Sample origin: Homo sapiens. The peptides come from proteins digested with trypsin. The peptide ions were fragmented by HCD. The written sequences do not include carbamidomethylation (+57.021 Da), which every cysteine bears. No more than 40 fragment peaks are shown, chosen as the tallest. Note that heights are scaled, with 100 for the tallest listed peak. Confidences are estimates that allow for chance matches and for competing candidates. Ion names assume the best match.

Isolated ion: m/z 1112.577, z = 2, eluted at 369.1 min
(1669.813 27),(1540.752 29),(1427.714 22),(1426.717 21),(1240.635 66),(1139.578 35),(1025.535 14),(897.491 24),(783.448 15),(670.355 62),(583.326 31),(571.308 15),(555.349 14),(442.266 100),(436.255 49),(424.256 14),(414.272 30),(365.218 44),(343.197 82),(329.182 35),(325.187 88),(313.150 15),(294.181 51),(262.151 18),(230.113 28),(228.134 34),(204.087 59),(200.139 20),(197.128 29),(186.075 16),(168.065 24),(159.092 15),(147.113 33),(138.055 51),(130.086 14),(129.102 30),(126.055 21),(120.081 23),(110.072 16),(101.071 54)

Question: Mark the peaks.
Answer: 147.113 (y1); 294.181 (y2); 365.218 (y3); 436.255 (y4); 583.326 (y5); 670.355 (y6); 783.448 (y7); 897.491 (y8); 1025.535 (y9); 1139.578 (y10); 1240.635 (y11); 1426.717 (y12); 1540.752 (y13); 1669.813 (y14); 343.197 (b3); 442.266 (b4); 555.349 (b5); 129.102 (y1-H2O); 130.086 (y1-NH3); 197.128 (b2-H2O); 325.187 (b3-H2O); 424.256 (b4-H2O); 414.272 (a4); 200.139 (QV-CO internal); 228.134 (QV internal); 230.113 (TQ internal); 329.182 (TQV internal); 101.071 (imm. Q); 120.081 (imm. F); 159.092 (imm. W); 1427.714 (y12 isotope)

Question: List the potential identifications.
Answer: LTQVIENWTNQNLSFAAFK, 99%

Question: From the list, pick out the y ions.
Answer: y1, y2, y3, y4, y5, y6, y7, y8, y9, y10, y11, y12, y13 and y14.

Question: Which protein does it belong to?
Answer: Dynein axonemal heavy chain 8 (DNAH8, Q96JB1), residues 1414 to 1432.

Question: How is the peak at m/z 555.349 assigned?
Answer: m/z 555.349 is b5: the first 5 residues (LTQVI), charge 1+.